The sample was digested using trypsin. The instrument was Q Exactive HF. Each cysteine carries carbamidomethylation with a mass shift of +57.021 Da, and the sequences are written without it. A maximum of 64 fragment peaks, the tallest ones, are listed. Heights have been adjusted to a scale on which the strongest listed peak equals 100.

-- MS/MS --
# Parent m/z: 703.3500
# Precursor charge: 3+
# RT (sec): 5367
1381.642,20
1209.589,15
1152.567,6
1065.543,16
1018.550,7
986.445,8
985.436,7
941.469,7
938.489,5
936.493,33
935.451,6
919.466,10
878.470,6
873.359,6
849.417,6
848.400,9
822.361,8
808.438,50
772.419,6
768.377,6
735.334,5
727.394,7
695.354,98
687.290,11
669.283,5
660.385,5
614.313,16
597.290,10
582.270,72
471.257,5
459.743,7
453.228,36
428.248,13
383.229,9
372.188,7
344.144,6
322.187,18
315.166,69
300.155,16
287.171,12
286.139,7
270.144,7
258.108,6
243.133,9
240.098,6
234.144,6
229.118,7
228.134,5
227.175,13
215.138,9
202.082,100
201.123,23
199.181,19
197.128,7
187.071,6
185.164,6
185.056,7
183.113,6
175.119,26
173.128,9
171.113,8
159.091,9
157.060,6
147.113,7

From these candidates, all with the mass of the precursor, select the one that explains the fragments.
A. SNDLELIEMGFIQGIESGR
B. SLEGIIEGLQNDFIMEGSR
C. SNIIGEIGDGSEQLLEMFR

C; SNIIGEIGDGSEQLLEMFR. Count of matched b and y ions: 2 for A, 2 for B and 16 for C.

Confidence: 0.99
What each peak is: internal-IG = 171.113, y1 = 175.119, b2-17 = 185.056, internal-GE = 187.071, internal-II-28 = 199.181, b2 = 202.082, internal-EI-28 = 215.138, internal-II = 227.175, internal-NI = 228.134, internal-EQ-18 = 240.098, internal-EI = 243.133, internal-EQ = 258.108, internal-IGD = 286.139, a3 = 287.171, internal-IGE = 300.155, b3 = 315.166, y2 = 322.187, b4 = 428.248, y3 = 453.228, y7-18^2 = 459.743, y4 = 582.270, b6-17 = 597.290, b6 = 614.313, y5 = 695.354, b7 = 727.394, y6 = 808.438, y7-17 = 919.466, y7 = 936.493, y8 = 1065.543, y9 = 1152.567, y10 = 1209.589, y12 = 1381.642